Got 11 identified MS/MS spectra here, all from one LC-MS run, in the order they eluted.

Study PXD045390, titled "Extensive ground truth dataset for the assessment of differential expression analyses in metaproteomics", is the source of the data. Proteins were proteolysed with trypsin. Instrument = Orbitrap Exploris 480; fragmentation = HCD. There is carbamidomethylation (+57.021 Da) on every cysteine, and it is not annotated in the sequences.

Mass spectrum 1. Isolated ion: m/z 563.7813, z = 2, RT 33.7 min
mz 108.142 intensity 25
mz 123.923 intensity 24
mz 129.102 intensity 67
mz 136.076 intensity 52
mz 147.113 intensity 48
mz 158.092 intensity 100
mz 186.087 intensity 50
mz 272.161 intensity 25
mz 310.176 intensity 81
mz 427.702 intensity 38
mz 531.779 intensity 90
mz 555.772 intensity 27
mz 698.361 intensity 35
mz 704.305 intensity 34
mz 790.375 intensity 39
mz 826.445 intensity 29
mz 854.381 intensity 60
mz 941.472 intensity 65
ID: NADKM[+15.9949]QIYK
Chance of being right: 99%
Ions assigned:
ion	m/z
y1	147.113
y2	310.176
y5	698.361
y6	826.445
y7	941.472
b2	186.087
b6	704.305
y1-H2O	129.102
a2	158.092
precursor-CH4SO²⁺	531.779
immonium Y	136.076

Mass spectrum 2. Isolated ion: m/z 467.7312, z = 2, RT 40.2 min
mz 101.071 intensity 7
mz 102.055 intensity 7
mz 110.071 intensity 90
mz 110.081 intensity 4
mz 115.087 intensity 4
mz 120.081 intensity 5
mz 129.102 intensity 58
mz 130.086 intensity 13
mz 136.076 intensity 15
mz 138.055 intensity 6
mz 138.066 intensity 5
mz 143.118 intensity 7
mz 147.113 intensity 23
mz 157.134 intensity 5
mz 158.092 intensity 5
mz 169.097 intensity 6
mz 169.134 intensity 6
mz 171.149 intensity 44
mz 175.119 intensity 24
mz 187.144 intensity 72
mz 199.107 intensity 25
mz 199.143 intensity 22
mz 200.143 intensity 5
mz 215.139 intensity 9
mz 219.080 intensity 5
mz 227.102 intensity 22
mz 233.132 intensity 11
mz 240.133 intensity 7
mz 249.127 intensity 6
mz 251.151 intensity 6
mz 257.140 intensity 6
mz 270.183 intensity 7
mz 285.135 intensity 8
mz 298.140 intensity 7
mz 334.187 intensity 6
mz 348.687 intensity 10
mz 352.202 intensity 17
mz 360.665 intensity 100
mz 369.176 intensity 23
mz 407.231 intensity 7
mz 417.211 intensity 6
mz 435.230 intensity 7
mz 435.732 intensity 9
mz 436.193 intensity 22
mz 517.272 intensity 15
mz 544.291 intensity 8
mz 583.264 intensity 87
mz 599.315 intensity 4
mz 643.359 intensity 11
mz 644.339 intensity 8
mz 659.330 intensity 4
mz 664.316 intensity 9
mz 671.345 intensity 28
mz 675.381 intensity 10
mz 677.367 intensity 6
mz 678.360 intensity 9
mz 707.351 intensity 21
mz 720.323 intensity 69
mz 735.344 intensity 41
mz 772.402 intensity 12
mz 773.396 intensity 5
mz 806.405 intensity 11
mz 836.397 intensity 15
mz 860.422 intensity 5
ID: TIHFTCR
Chance of being right: 99%
Ions assigned:
ion	m/z
y1	175.119
y3	436.193
y4	583.264
y5	720.323
y5²⁺	360.665
y6²⁺	417.211
b2	215.139
b3	352.202
y1-NH3	158.092
b3-H2O	334.187
a2	187.144
int. IH	251.151
int. HF-CO	257.140
int. HF	285.135
immonium H	110.071
immonium F	120.081

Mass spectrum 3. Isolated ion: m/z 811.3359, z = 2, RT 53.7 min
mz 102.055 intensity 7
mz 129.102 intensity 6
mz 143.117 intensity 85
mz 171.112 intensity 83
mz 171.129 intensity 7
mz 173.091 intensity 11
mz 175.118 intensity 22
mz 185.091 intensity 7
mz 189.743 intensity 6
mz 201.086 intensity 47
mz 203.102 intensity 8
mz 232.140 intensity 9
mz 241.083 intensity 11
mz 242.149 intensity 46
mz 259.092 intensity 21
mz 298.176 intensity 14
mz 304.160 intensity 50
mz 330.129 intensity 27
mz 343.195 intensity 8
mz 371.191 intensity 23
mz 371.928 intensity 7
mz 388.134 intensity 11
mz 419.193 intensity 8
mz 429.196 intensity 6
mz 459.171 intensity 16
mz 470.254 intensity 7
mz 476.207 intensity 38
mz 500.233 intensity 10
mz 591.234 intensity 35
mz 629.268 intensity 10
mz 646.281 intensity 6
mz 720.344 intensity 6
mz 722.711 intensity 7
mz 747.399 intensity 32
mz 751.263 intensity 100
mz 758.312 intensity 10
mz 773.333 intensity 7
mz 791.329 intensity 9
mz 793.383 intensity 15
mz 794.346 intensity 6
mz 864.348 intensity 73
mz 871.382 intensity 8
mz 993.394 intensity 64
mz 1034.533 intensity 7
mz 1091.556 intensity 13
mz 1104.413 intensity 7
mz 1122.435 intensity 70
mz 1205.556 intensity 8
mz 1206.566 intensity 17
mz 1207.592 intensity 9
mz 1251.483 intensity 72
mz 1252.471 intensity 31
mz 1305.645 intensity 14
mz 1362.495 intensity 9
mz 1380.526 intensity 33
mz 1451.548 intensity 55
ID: AVAEEEELCDGDER
Chance of being right: 99%
Ions assigned:
ion	m/z
y1	175.118
y2	304.160
y3	419.193
y4	476.207
y5	591.234
y6	751.263
y7	864.348
y8	993.394
y9	1122.435
y10	1251.483
y11	1380.526
y12	1451.548
b2	171.112
b3	242.149
b4	371.191
b5	500.233
b6	629.268
b7	758.312
y9-H2O	1104.413
y11-H2O	1362.495
a2	143.117
a4	343.195
int. AE-CO	173.091
int. AE	201.086
int. EE-H2O	241.083
int. EE	259.092
int. AEE	330.129
int. EEE	388.134
int. VAEE	429.196
int. AEEE	459.171
immonium E	102.055

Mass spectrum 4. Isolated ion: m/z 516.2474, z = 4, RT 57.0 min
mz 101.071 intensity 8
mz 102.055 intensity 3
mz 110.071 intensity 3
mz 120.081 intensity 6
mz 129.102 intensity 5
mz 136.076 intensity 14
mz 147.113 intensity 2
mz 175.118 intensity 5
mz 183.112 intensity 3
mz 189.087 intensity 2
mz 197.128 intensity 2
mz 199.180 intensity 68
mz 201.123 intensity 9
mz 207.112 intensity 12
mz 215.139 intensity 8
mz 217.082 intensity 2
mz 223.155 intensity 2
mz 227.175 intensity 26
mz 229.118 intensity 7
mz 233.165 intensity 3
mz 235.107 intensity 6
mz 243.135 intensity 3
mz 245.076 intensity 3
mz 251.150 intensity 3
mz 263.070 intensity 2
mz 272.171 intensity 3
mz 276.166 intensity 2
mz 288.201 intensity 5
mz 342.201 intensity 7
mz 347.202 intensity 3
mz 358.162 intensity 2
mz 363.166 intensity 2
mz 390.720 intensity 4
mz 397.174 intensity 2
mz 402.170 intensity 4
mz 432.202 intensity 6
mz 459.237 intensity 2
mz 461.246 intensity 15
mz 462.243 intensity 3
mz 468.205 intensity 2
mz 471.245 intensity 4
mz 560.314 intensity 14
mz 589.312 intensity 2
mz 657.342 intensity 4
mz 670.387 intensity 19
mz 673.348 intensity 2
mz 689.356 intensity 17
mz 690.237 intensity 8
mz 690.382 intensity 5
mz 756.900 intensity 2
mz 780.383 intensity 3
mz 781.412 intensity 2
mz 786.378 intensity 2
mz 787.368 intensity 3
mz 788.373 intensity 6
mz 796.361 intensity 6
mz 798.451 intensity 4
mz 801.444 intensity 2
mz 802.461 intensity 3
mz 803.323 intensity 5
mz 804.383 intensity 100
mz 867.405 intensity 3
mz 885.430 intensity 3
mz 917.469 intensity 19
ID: M[+15.9949]DASEAQTDAHSFAALKPR
Chance of being right: 90%
Ions assigned:
ion	m/z
y1	175.118
y2	272.171
y14²⁺	756.900
b2	263.070
immonium Q	101.071
immonium E	102.055
immonium H	110.071
immonium F	120.081
Another precursor seems to contribute: LLDEVNATR [z=2] - b2 227.175, y2 276.166, b3 342.201, y3 347.202, y4 461.246, b4 471.245, y5 560.314, y6 689.356, y7 804.383, y8 917.469

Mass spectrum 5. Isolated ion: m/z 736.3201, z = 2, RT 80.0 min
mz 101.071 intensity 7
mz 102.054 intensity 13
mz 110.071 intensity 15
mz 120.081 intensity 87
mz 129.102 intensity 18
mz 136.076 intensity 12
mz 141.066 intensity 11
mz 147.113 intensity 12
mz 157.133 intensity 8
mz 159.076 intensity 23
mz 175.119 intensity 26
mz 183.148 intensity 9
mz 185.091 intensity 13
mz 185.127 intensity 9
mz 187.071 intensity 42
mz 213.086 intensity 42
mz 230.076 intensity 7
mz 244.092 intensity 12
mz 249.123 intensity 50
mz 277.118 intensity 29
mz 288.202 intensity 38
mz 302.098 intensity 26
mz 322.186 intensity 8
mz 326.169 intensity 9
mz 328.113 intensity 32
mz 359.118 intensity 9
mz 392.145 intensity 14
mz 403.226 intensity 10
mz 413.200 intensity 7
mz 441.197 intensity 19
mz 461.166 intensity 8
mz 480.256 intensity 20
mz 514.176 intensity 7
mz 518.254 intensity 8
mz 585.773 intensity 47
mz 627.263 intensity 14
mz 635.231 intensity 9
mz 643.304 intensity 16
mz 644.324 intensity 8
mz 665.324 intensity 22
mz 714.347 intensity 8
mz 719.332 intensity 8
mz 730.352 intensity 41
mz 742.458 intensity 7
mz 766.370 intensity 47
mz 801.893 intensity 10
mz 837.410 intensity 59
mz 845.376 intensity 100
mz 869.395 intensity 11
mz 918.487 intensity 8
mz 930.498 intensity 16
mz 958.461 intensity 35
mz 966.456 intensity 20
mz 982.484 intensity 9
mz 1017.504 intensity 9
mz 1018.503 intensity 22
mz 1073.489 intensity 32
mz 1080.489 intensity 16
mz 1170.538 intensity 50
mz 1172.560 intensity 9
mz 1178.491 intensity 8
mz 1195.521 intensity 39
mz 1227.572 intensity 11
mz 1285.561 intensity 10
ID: FEDNEATFDDLR
Chance of being right: 99%
Ions assigned:
ion	m/z
y1	175.119
y2	288.202
y3	403.226
y4	518.254
y5	665.324
y6	766.370
y7	837.410
y8	966.456
y9	1080.489
y10	1195.521
b2	277.118
b3	392.145
b5	635.231
y10-NH3	1178.491
a2	249.123
int. EDN	359.118
immonium E	102.054
immonium F	120.081

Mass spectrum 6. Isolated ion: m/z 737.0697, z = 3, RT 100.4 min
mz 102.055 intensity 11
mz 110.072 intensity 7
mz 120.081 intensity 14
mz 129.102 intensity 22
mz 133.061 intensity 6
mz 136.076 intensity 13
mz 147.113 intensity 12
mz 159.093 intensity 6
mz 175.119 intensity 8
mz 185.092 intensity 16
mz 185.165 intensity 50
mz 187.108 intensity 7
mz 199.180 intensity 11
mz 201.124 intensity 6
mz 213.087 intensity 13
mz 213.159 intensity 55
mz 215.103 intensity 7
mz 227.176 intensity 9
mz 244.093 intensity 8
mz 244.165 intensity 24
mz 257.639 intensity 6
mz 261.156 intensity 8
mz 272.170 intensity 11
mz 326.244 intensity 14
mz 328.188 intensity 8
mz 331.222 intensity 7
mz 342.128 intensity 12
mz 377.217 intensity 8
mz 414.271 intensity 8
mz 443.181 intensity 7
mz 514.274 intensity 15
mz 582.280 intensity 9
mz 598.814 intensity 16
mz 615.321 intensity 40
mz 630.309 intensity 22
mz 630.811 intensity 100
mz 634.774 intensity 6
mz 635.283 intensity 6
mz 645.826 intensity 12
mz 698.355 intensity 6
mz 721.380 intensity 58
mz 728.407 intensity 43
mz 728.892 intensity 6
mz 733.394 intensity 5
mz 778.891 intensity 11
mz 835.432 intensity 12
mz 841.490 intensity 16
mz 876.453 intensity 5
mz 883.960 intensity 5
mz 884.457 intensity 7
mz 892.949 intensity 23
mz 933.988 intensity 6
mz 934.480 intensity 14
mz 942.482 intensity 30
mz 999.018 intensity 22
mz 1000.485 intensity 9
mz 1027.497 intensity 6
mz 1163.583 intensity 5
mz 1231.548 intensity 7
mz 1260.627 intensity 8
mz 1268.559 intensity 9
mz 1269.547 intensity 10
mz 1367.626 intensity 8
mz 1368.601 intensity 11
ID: VLIVDLDPQGNASTGLGIDRR
Chance of being right: 90%
Ions assigned:
ion	m/z
y1	175.119
y2	331.222
y14²⁺	721.380
y15²⁺	778.891
y16²⁺	835.432
y17²⁺	892.949
y18²⁺	942.482
y19²⁺	999.018
b2	213.159
b3	326.244
a2	185.165
int. IVD	328.188
Another precursor seems to contribute: DPETYEKFEEVILTHTTR [z=3] - b2 213.087, b3 342.128, y3 377.217, b4 443.181, y4 514.274, y5 615.321, y6 728.407, y7 841.490

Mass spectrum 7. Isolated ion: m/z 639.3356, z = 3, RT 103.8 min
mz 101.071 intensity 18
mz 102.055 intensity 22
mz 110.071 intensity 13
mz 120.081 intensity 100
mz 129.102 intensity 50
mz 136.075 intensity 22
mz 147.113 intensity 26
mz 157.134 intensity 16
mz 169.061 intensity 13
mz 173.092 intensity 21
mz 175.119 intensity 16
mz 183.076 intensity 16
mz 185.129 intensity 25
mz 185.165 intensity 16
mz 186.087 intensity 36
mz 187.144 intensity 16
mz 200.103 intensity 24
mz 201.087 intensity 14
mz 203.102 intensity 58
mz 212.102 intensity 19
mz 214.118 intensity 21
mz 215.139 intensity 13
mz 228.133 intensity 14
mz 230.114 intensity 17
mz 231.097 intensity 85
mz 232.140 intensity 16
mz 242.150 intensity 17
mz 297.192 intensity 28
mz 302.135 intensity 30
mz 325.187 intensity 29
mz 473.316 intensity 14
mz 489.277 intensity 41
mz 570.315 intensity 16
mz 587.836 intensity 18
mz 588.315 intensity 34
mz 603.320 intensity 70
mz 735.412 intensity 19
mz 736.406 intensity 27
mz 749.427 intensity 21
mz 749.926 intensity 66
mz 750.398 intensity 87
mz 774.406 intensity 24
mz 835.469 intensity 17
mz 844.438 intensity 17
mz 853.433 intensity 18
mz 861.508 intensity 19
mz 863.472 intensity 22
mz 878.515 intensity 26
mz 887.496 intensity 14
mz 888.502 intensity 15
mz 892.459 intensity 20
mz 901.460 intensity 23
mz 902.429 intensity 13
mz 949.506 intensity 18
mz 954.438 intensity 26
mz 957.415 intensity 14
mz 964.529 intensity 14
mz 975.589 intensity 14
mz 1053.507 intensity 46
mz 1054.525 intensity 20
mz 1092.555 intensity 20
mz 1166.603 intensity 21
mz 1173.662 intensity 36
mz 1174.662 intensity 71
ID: AQNFAHLGDVLFNGSIGR
Chance of being right: 90%
Ions assigned:
ion	m/z
y1	175.119
y2	232.140
y5	489.277
y6	603.320
y7	750.398
y8	863.472
b2	200.103
b9	954.438
b10	1053.507
b11	1166.603
b2-NH3	183.076
immonium Q	101.071
immonium H	110.071
immonium F	120.081
Another precursor seems to contribute: TEANPGGLPIEVFDGLRK [z=3] - y1 147.113, b2 231.097, b3 302.135, y4 473.316, y6 735.412, y10 1173.662

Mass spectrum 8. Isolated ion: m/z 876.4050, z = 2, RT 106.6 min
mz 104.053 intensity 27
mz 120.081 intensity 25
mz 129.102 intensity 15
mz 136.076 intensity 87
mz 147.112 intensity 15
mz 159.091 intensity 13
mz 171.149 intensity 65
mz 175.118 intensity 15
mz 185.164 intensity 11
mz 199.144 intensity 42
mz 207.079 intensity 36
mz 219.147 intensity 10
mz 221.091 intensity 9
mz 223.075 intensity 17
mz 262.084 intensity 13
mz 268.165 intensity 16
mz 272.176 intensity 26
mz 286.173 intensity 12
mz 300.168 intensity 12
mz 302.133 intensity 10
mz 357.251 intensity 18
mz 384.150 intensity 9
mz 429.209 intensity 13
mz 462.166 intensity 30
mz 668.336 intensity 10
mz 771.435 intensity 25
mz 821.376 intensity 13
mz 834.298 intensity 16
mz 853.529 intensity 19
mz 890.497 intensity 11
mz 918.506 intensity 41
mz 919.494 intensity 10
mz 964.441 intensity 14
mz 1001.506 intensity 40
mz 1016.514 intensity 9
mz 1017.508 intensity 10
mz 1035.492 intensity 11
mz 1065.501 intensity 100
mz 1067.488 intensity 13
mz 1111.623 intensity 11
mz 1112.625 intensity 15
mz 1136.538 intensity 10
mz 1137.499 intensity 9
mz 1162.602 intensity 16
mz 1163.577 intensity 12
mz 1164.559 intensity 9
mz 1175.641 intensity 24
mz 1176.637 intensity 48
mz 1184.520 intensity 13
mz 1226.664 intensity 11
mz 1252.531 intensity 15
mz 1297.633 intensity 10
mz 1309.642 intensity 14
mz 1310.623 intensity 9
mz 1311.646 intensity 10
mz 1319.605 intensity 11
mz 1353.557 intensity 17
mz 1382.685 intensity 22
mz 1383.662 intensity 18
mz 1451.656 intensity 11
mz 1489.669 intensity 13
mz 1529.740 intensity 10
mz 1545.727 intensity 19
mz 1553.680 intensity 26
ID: VVSLTDRFPM[+15.9949]YGYMG
Chance of being right: 98%
Ions assigned:
ion	m/z
y2	207.079
y9	1137.499
y10	1252.531
y11	1353.557
y13	1553.680
b2	199.144
b3	286.173
b7	771.435
b8	918.506
b10	1162.602
b12	1382.685
b13	1545.727
b3-H2O	268.165
a2	171.149
immonium M	104.053
immonium F	120.081
immonium Y	136.076

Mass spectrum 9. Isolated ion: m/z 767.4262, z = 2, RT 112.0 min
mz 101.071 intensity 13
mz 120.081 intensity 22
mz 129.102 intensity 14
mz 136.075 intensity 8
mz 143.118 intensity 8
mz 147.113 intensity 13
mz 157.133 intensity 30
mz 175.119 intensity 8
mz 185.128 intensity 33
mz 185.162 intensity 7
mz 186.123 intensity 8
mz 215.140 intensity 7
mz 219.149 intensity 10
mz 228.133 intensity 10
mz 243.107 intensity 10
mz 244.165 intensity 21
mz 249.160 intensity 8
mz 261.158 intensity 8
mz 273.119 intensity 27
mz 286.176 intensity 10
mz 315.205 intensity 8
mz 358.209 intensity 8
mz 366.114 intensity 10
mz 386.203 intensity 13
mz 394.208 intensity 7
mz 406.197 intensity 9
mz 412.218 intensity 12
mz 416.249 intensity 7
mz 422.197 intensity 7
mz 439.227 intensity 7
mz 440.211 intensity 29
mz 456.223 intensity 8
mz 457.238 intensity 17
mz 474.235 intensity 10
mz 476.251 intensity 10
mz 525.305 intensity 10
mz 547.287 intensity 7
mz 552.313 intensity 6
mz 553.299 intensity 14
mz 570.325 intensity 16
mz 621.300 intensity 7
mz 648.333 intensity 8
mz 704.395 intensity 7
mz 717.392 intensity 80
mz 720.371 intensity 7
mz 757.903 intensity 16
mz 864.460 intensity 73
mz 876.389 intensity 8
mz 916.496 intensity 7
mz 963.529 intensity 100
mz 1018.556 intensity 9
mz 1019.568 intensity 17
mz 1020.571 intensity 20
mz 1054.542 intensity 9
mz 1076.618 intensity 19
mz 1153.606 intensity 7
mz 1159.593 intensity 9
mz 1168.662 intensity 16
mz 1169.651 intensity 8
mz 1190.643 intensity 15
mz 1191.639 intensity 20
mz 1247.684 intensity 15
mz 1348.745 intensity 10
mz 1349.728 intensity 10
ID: ALTGNIVFPGFTAPK as its M+1 isotope
Chance of being right: 90%
Ions assigned:
ion	m/z
y1	147.113
y2	244.165
y3	315.205
y4	416.249
y7	717.392
y8	864.460
y9	963.529
y10	1076.618
y12	1247.684
b2	185.128
b3	286.176
b5	457.238
b6	570.325
y1-H2O	129.102
b5-H2O	439.227
b5-NH3	440.211
b6-H2O	552.313
b6-NH3	553.299
a2	157.133
int. LT	215.140
int. NI	228.133
int. TGN	273.119
int. LTGN	386.203
int. PGFTA	474.235
immonium F	120.081

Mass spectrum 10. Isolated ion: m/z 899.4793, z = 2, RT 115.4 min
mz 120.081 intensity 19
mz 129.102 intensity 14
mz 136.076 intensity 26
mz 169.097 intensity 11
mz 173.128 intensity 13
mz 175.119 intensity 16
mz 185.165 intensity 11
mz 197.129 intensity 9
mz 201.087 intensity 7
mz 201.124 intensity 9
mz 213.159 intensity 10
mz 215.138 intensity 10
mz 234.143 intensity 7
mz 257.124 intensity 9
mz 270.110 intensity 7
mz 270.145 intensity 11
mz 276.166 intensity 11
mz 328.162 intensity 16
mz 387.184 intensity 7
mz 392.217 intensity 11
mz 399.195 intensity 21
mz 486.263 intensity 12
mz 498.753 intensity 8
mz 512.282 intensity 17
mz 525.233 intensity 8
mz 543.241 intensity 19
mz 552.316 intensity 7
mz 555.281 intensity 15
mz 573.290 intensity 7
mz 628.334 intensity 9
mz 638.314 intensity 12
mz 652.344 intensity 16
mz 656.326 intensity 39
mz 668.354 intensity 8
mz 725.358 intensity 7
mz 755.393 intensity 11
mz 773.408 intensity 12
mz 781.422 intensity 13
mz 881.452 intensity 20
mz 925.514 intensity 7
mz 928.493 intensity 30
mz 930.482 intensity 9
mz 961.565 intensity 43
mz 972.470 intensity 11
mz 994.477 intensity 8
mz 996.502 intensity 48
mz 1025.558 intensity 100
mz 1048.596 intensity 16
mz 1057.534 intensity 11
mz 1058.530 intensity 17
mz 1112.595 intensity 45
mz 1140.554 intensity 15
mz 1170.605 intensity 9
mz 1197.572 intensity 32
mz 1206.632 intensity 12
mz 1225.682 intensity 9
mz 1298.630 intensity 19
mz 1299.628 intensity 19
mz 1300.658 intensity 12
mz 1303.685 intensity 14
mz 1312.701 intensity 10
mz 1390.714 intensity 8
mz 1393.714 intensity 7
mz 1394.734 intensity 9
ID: VLSGESLSPPPLWLM[+15.9949]R
Chance of being right: 90%
Ions assigned:
ion	m/z
y1	175.119
y7	928.493
y8	1025.558
y9	1112.595
y10	1225.682
y11	1312.701
b2	213.159
b5	486.263
b6	573.290
b8	773.408
y8-CH4SO	961.565
y9-CH4SO	1048.596
b6-H2O	555.281
b7-H2O	668.354
b8-H2O	755.393
a2	185.165

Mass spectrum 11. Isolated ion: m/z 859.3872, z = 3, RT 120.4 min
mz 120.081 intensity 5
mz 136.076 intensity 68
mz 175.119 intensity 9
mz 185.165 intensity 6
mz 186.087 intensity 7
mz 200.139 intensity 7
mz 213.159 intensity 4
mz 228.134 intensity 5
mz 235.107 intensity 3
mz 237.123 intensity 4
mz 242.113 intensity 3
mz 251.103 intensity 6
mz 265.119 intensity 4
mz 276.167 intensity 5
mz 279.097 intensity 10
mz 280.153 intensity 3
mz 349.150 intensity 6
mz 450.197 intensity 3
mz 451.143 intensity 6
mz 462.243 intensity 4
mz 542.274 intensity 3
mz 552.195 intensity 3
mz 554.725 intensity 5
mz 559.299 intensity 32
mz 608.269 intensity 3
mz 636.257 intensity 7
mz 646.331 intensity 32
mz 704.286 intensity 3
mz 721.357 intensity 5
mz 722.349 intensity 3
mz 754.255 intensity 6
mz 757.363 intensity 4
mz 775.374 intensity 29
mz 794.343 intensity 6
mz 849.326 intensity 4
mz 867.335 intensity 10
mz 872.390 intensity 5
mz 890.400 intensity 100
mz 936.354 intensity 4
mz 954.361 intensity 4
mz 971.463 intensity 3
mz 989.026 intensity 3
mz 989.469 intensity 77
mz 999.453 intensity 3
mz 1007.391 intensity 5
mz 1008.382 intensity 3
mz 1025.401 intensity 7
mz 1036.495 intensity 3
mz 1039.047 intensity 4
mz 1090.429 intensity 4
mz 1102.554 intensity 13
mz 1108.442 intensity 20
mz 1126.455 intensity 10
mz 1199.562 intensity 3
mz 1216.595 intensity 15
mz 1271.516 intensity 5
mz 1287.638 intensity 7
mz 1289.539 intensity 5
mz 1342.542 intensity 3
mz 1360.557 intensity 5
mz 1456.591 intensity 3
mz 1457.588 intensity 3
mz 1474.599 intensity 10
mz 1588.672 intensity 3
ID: YDGDTSDLSATYANLVDESPWTR
Chance of being right: 99%
Ions assigned:
ion	m/z
y1	175.119
y2	276.167
y3	462.243
y4	559.299
y4²⁺	280.153
y5	646.331
y6	775.374
y7	890.400
y8	989.469
y9	1102.554
y10	1216.595
y11	1287.638
b2	279.097
b4	451.143
b5	552.195
b7	754.255
b8	867.335
b9	954.361
b10	1025.401
b11	1126.455
b13	1360.557
b14	1474.599
y4-NH3	542.274
y6-H2O	757.363
y7-H2O	872.390
y8-H2O	971.463
y10-NH3	1199.562
b8-H2O	849.326
b9-H2O	936.354
b10-H2O	1007.391
b11-H2O	1108.442
b12-H2O	1271.516
b13-H2O	1342.542
b14-H2O	1456.591
a2	251.103
int. LV-CO	185.165
int. AN	186.087
int. NL-CO	200.139
int. LV	213.159
int. NL	228.134
int. YA	235.107
int. TY-CO	237.123
int. TY	265.119
int. YAN	349.150
int. TYAN	450.197
immonium Y	136.076
b14-H2O 13C	1457.588